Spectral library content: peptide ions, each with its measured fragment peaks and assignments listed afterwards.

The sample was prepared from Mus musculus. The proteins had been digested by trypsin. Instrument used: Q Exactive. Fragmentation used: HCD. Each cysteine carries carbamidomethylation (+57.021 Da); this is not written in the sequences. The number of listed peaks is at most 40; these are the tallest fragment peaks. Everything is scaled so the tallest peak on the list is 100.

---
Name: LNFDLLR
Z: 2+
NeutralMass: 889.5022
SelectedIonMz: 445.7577
mz_array: [70.066, 73.707, 84.081, 86.097, 87.056, 88.040, 120.081, 141.102, 158.092, 159.091, 175.118, 183.112, 194.081, 199.180, 200.139, 202.106, 211.107, 227.175, 228.134, 234.123, 262.118, 263.102, 271.176, 288.202, 302.887, 325.029, 326.032, 330.180, 359.027, 372.188, 376.186, 377.146, 384.259, 401.286, 473.202, 516.313, 646.359, 663.381, 760.397, 777.423]
intensity_array: [2, 1, 1, 100, 1, 1, 8, 3, 3, 1, 19, 18, 2, 1, 5, 2, 11, 1, 15, 2, 2, 2, 5, 7, 2, 1, 3, 4, 2, 2, 2, 2, 1, 27, 2, 14, 1, 30, 10, 15]
annotation: [null, null, null, "immonium L/I", "immonium N", "immonium D", "immonium F", null, "y1-NH3", null, "y1", null, null, "internal LL-CO", "a2", null, "b2-NH3", "internal LL", "b2", "internal NF-CO", "internal NF", "internal FD", "y2-NH3", "y2", null, null, null, null, null, null, "internal FDL", "internal NFD", "y3-NH3", "y3", "b4-NH3", "y4", "y5-NH3", "y5", "y6-NH3", "y6"]
Est. probability: 0.99

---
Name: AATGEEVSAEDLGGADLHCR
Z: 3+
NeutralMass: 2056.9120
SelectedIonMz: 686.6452
mz_array: [147.112, 159.076, 169.096, 171.148, 173.127, 175.118, 178.053, 183.149, 185.164, 187.070, 201.123, 202.106, 205.464, 209.128, 216.097, 226.117, 227.138, 259.092, 287.135, 288.118, 302.883, 316.113, 322.211, 335.148, 340.222, 347.228, 417.161, 443.202, 472.206, 585.290, 588.308, 700.317, 700.814, 788.426, 828.374, 885.397, 998.473, 1000.576, 1113.505, 1401.610]
intensity_array: [14, 15, 10, 15, 9, 45, 32, 11, 15, 17, 13, 11, 100, 9, 11, 15, 11, 9, 11, 15, 14, 13, 20, 15, 35, 13, 11, 12, 12, 21, 15, 13, 17, 17, 22, 55, 22, 23, 16, 15]
annotation: [null, null, null, null, null, "y1", null, null, null, null, null, null, null, null, null, "b3-H2O", null, null, null, "internal TGE", null, "internal GEE", null, "y2", null, null, "internal TGEE", "y8²⁺", "y3", "y4", null, "y5", "y13²⁺", null, "y7", "y8", "y9", null, "y10", null]
Est. probability: 0.99